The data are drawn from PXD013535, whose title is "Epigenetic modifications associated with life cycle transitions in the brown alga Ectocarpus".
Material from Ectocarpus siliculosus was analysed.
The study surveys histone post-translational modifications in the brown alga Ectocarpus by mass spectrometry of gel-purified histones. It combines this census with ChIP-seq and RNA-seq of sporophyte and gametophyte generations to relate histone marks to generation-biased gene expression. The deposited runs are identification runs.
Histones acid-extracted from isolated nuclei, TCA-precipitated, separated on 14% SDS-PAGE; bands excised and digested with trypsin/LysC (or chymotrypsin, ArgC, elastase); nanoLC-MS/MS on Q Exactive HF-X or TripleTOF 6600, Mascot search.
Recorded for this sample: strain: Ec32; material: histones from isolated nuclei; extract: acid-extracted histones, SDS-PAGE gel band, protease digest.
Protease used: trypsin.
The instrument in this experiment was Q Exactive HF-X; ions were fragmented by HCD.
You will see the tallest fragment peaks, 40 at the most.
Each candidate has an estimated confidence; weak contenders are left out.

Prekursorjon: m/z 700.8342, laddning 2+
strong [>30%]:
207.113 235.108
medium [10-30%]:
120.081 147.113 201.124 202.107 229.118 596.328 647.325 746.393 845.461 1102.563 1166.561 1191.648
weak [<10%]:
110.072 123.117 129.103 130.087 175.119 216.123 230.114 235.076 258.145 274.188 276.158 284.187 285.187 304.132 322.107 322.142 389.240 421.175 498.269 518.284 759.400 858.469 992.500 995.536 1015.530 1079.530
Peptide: SFSSM[Oxidation]VVEEIEK, 0.99
Chemical formula: C60H97N13O23S; Precursor mass error: -0.2 ppm; Matched intensity: 75%; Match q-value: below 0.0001; Protein match: cytochrome-c oxidase (cox2, A0A5K1KEN7); Neutral mass: 1399.654 Da; Stretches of unproven order: S1-F2
Peak annotations:
120.081  F immonium
129.103  y1-H2O
130.087  y1-NH3
147.113  y1
201.124  int VE-CO
207.113  a2
229.118  int VE
235.076  int SM[Oxidation]
235.108  b2
258.145  y2-H2O
276.158  y2
304.132  b3-H2O
322.107  int SSM[Oxidation]
322.142  b3
389.240  y3
421.175  int SSM[Oxidation]V
518.284  y4
647.325  y5
746.393  y6
845.461  y7
992.500  y8
1015.530  y9-CH4SO
1079.530  y9
1102.563  y10-CH4SO
1166.561  y10